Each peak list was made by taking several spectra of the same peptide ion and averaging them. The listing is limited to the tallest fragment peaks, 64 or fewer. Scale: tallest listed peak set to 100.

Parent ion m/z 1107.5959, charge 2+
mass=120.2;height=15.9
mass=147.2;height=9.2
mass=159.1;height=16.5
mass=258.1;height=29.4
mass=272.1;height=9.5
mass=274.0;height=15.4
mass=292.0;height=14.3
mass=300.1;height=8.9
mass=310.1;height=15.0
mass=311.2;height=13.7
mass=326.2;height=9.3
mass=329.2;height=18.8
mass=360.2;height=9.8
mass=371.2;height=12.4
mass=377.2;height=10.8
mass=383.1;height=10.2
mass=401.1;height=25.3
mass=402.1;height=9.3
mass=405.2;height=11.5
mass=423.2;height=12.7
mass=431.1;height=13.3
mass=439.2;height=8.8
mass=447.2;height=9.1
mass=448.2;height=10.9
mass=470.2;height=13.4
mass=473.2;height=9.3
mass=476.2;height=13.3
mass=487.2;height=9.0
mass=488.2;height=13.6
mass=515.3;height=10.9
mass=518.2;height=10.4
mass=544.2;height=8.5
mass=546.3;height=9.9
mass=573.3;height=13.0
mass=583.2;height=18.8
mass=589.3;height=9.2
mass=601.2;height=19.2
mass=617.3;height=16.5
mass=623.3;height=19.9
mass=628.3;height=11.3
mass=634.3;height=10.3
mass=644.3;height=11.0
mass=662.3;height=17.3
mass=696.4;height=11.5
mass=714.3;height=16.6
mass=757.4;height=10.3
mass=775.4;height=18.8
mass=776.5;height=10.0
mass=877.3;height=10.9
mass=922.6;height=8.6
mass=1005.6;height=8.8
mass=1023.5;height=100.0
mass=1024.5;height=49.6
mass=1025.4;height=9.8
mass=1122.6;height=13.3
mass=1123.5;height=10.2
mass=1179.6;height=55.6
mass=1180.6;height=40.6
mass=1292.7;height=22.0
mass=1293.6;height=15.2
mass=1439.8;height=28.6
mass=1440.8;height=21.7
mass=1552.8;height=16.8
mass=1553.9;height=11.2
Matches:
1) FSGLAWLFLGVPTSDSLLYK	0.99
Chemical formula: C108H160N22O28; Calculated monoisotopic mass: 2213.1772 Da; Bonds covered: 13 of 19; Order not fixed by the main ion series: F1-G3, P12-D15, S16-L17
Peak annotations:
y1 147.2
immonium W 159.1
b3-H2O 274.0
b3 292.0
y2 310.1
a4 377.2
b4 405.2
y3 423.2
a5 448.2
b5 476.2
y5 623.3
a6 634.3
b6-H2O 644.3
b6 662.3
b7-H2O 757.4
b7 775.4
b7 M+1 776.5
b8 922.6
y9-H2O 1005.6
y9 1023.5
y9 M+1 1024.5
y10 1122.6
y10 M+1 1123.5
y11 1179.6
y11 M+1 1180.6
y12 1292.7
y12 M+1 1293.6
y13 1439.8
y13 M+1 1440.8
y14 1552.8
y14 M+1 1553.9

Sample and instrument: Organism: Zea mays. Dissociation method: HCD. MS2 resolution: low (0.5 m/z tolerance).